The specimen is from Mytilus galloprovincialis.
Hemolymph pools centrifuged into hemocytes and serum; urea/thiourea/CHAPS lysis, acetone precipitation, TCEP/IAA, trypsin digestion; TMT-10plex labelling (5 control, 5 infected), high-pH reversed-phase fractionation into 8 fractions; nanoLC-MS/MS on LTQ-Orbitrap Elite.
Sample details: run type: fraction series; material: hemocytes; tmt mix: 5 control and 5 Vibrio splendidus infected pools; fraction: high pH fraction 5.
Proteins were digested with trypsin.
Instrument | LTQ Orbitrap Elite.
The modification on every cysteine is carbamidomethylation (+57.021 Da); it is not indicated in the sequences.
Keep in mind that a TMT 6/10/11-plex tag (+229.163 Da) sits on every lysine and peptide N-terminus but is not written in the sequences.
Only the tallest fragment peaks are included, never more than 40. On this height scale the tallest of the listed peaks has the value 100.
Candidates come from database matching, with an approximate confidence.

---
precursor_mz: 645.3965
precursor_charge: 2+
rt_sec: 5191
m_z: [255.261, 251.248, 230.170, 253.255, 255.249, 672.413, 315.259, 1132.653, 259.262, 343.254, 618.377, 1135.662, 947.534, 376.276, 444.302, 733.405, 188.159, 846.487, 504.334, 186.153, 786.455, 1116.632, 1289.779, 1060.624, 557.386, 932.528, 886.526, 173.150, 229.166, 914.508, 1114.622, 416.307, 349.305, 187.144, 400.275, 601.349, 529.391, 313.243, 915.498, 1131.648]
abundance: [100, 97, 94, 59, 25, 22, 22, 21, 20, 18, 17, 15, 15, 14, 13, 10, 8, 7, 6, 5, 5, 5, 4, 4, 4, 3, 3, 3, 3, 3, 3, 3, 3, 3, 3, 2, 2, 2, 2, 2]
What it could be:
* ITLDNQK: almost certain, 99%
Modifications: only the fixed ones
Formula: C51[13C]8H102N12[15N]2O17
Theoretical neutral mass: 1288.7756 Da
Precursor mass error: +2.2 ppm
From protein: TPM domain-containing protein (MGAL_10B078423, A0A8B6H245)
Residues: 172-178
Neutral mass: 1288.778 Da
Labelled peaks: [(376.276, "y1"), (504.334, "y2"), (618.377, "y3"), (733.405, "y4"), (846.487, "y5"), (947.534, "y6"), (343.254, "b1"), (444.302, "b2"), (557.386, "b3"), (672.413, "b4"), (786.455, "b5"), (914.508, "b6"), (601.349, "y3-NH3"), (315.259, "a1"), (416.307, "a2"), (529.391, "a3"), (1289.779, "precursor"), (230.170, "tag ion")]